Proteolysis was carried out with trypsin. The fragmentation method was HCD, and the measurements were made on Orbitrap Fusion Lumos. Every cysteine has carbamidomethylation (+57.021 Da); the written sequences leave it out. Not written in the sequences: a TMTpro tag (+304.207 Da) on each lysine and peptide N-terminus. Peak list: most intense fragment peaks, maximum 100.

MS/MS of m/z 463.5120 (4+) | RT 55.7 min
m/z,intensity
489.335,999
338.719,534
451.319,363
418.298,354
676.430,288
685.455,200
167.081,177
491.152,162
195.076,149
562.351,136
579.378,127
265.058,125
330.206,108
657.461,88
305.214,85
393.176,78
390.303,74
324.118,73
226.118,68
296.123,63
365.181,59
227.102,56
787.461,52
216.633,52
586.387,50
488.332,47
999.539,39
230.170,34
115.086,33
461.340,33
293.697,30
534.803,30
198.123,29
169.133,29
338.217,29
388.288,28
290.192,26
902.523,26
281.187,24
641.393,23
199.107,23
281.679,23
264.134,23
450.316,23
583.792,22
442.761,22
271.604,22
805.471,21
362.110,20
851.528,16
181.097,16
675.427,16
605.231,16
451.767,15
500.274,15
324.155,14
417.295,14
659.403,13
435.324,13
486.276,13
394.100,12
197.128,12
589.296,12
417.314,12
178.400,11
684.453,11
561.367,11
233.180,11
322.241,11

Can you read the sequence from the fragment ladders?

In neutral form, the 4+ precursor at m/z 463.5120 has a mass of 1850.019 Da.

In the y series, reading runs from the C-terminus and begins at water plus a proton (19.018):
y1 451.319: +432.301 = K(+304.21)
y2 579.378: +128.059 = Q
y3 676.430: +97.052 = P
y4 805.471: +129.041 = E
y5 902.523: +97.052 = P
What is left from the last y ion to MH+: 948.50 = an unresolved gap

Take a proton (1.007) as the start and read the b series from the N-terminus:
b1 418.298: +417.291 = L/I with the terminal +304.21
b2 489.335: +71.037 = A
b3 586.387: +97.052 = P
b4 685.455: +99.068 = V

Between the cleavages of b 685.455 and y 902.523, by the precursor mass: 264.06 = an unresolved gap

The steps fix LAPV[264.06 Da]PEPQK, where a mass stands for residues that they leave open. L stands for leucine or isoleucine, which have the same mass.

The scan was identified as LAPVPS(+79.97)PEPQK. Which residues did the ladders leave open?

PS(+79.97) weighs 264.051, for the gap of 264.06.
The whole peptide comes to 1850.020 Da, against 1850.019 measured.

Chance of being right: 99%
Peak assignments:
489.34	b2
338.72	y3(2+)
451.32	y1
418.30	b1
676.43	y3
685.46	b4
491.15	internal-PS(+79.97)PE
562.35	y2-NH3
579.38	y2
265.06	internal-PS(+79.97)
330.21	y3-NH3(2+)
657.46	a4
305.21	cleaved tag
390.30	a1
226.12	internal-PQ
227.10	internal-PE
787.46	y4-H2O
586.39	b3
461.34	a2
534.80	y7-H3PO4(2+)
198.12	internal-PQ-CO
169.13	internal-PV-CO
290.19	y2(2+)
902.52	y5
199.11	internal-PE-CO
281.68	y2-NH3(2+)
583.79	y7(2+)
442.76	y5-H2O(2+)
805.47	y4
362.11	internal-PS(+79.97)P
851.53	b6-H3PO4
451.77	y5(2+)
324.16	internal-PEP
659.40	y3-NH3
486.28	y6-H3PO4(2+)
394.10	internal-S(+79.97)PE
197.13	internal-PV
561.37	y2-H2O